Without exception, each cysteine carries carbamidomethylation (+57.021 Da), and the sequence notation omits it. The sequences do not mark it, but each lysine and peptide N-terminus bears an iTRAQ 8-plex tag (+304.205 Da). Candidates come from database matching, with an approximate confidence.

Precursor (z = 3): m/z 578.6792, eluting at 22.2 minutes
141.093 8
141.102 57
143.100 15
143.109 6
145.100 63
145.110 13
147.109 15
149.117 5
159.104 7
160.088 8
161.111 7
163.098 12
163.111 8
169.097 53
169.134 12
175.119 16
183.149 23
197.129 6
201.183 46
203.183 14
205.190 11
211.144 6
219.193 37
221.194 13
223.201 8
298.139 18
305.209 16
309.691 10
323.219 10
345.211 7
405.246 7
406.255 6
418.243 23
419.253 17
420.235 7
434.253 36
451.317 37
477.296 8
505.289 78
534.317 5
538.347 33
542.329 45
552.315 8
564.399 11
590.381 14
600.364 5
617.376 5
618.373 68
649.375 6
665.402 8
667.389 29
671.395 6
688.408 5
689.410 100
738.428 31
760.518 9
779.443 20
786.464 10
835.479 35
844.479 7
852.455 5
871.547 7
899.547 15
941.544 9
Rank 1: EAIAPIPAESK
Confidence: secure
Mods: only the fixed ones; Calculated mass: 1733.0185 Da; Intensity explained: 58%; Bond coverage: 10 of 10; From protein: Putative capsule polysaccharide export protein (MAE_41410, B0JR94); Protein's organism: Microcystis aeruginosa; Observed mass: 1733.016 Da
Interpreted peaks:
ion	m/z
b4	689.410
b2	505.289
b3	618.373
int AP-CO	141.102
int AP	169.097
y1	451.317
b1	434.253
y5	835.479
y2	538.347
y4	738.428
y3	667.389
int PI-CO	183.149
y5^2	418.243
int PAE	298.139
cleaved tag	305.209
b6	899.547
a3	590.381
b5	786.464
a2	477.296
a6	871.547
y3-H2O	649.375
b4-H2O	671.395
a1	406.255
int PI	211.144
b3-H2O	600.364

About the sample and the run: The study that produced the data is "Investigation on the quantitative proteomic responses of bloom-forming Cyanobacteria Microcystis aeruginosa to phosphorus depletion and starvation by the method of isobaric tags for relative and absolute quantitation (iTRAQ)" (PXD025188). The sample was taken from Microcystis aeruginosa. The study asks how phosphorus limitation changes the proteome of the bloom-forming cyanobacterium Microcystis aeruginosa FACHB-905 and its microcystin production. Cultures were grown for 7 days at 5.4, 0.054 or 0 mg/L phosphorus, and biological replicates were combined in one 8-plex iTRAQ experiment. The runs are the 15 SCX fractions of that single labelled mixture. Sample details: strain: FACHB-905; material: cells; medium: BG-11 with varied phosphorus; time: 7 days; mixed conditions: phosphorus 5.4 mg/L (2 replicates), 0.054 mg/L (3 replicates), 0 mg/L (3 replicates); fraction: SCX fraction 5. Digestion enzyme: trypsin. Setup: Q Exactive HF, HCD.